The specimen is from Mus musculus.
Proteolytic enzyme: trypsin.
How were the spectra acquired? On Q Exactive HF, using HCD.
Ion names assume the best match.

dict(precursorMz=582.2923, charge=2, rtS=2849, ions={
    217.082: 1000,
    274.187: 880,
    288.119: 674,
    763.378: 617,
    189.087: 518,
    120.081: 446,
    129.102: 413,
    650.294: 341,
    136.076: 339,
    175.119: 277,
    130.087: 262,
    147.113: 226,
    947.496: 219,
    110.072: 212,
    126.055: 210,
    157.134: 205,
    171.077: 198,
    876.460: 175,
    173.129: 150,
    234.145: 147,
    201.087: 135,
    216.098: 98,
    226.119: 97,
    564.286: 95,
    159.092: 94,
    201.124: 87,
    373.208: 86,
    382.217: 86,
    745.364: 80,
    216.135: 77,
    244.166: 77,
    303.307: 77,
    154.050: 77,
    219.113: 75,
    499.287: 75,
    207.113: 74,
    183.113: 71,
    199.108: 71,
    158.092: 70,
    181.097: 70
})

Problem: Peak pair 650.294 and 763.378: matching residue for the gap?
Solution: The two peaks differ by 113.084; this matches leucine or isoleucine (L/I), residue mass 113.084.

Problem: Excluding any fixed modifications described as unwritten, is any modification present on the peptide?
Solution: Yes, the peptide has carbamidomethylation on C7.

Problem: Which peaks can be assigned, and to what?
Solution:
y1-NH3	158.092
y1	175.119
a2	189.087
internal-EA	201.087
b2	217.082
y2	274.187
b3	288.119
y5	650.294
y6-H2O	745.364
y6	763.378
y7	876.460
y8	947.496

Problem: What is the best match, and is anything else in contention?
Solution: SEAILTC[Carbamidomethyl]DVR, probability 99%

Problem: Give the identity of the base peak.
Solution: The peak at m/z 217.082 is b2: the first 2 residues (SE), charge 1+.